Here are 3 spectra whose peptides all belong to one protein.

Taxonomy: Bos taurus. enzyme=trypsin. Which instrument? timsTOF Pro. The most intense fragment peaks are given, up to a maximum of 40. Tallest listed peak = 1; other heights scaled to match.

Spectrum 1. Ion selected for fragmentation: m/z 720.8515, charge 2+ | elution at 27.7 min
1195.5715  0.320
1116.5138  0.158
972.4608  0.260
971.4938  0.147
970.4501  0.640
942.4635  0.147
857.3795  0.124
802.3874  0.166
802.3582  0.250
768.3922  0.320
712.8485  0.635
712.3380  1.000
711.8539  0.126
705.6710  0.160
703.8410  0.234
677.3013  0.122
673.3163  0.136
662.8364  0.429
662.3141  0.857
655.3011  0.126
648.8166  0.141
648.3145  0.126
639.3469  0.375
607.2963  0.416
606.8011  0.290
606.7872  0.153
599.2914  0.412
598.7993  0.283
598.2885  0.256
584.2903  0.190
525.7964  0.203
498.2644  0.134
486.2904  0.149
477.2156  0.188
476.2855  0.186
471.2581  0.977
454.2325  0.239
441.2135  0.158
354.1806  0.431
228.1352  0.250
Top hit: IKAYYEDSPQQV
Reliability: secure
Peak assignments: 228.14 -> y2-H2O, 454.23 -> y4-NH3, 471.26 -> y4, 476.29 -> b4, 477.22 -> b8-NH3 2+, 598.29 -> b10 2+, 639.35 -> b5, 655.30 -> y6-H2O, 662.31 -> b11 2+, 673.32 -> y6, 711.85 -> parent-H2O 2+, 712.34 -> parent-NH3 2+, 768.39 -> b6, 802.36 -> y7, 970.45 -> b8, 1195.57 -> b10

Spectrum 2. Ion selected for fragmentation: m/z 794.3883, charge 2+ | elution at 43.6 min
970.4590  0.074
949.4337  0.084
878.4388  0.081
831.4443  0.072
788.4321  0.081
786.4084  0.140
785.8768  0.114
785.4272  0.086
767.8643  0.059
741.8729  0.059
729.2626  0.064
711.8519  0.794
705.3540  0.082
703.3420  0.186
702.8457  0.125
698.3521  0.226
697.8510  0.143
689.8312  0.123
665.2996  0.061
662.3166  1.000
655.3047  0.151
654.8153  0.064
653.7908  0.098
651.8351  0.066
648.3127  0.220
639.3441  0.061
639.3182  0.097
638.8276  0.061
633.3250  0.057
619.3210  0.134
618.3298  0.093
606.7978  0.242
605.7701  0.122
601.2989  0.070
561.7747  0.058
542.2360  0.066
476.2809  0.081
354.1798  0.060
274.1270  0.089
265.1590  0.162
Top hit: IKAYYEDSPQQVF
Reliability: secure
Peak assignments: 265.16 -> y2, 354.18 -> PQQ internal, 476.28 -> b4, 601.30 -> y5-NH3, 618.33 -> y5, 639.34 -> b5, 653.79 -> b11-NH3 2+, 662.32 -> b11 2+, 702.85 -> b12-H2O 2+, 703.34 -> b12-NH3 2+, 705.35 -> y6, 711.85 -> b12 2+, 785.88 -> parent-NH3 2+, 949.43 -> y8, 970.46 -> b8

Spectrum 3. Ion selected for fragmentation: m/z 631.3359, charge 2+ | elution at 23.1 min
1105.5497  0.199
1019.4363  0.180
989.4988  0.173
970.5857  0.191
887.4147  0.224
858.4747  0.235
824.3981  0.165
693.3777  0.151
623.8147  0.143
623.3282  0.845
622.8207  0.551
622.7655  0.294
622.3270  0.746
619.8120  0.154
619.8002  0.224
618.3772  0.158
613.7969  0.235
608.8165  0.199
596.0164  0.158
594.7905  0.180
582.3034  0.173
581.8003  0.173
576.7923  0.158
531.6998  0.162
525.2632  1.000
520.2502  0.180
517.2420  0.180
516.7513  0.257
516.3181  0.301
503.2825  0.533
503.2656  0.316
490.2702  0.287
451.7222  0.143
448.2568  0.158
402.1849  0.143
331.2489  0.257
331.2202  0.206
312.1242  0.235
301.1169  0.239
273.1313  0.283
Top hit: VIFGVQDGDRR
Reliability: secure
Peak assignments: 331.22 -> y2, 451.72 -> y8 2+, 503.27 -> y4, 516.32 -> b5, 516.75 -> y9-NH3 2+, 525.26 -> y9 2+, 581.80 -> y10 2+, 582.30 -> y10 2+ M+1, 622.33 -> parent-H2O 2+, 622.82 -> parent-NH3 2+, 623.33 -> parent-NH3 2+ M+1

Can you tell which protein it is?
Complement C3 (C3, Q2UVX4).